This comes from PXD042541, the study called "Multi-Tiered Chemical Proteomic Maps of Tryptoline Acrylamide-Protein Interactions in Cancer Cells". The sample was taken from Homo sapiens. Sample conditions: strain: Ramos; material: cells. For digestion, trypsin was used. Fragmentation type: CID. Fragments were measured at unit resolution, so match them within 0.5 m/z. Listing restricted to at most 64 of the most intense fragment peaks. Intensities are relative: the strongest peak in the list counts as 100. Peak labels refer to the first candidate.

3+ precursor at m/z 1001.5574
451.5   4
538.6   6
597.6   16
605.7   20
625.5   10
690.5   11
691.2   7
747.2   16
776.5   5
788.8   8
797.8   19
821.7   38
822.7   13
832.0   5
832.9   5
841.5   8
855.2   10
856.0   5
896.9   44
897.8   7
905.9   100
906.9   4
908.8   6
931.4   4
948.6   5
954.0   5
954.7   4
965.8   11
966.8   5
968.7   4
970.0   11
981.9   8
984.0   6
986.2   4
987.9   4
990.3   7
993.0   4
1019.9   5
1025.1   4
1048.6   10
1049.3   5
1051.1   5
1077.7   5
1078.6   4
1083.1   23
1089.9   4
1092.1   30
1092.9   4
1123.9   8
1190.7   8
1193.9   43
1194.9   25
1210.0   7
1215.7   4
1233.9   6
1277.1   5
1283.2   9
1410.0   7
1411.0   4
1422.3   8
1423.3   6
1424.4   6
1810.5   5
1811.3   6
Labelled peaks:
b11(2+)	905.9
b11-18(2+)	896.9
y9	1193.9
y5	821.7
y9 M+1	1194.9
b5(2+)	605.7
b9(2+)	797.8
y9(2+)	597.6
b8(2+) or y12-18(2+)	747.2
y5 M+1	822.7
b7(2+)	690.5
y7	965.8
b14(2+)	1048.6
y3	625.5
b9-18(2+)	788.8
b10(2+)	841.5
b5	1210.0
y11	1410.0
y6	908.8
y2	538.6
b4-17	1077.7
y7-17	948.6
y7 M+1	966.8
b13(2+)	1019.9
b4-17 M+1	1078.6
y1	451.5
y11 M+1	1411.0
Call: [TMTpro]-EK[TMTpro]EVDGLLTSEPMGSPVSSK[TMTpro]
Estimated confidence: secure, 99%
Next best: -
Elemental formula: C112[13C]21H223N25[15N]6O43S
Organism: Homo sapiens
Neutral mass: 3001.650 Da
Residues whose order the peaks leave open: E1-D5, G6-L7, L8-T9, P12-M13, P16-V17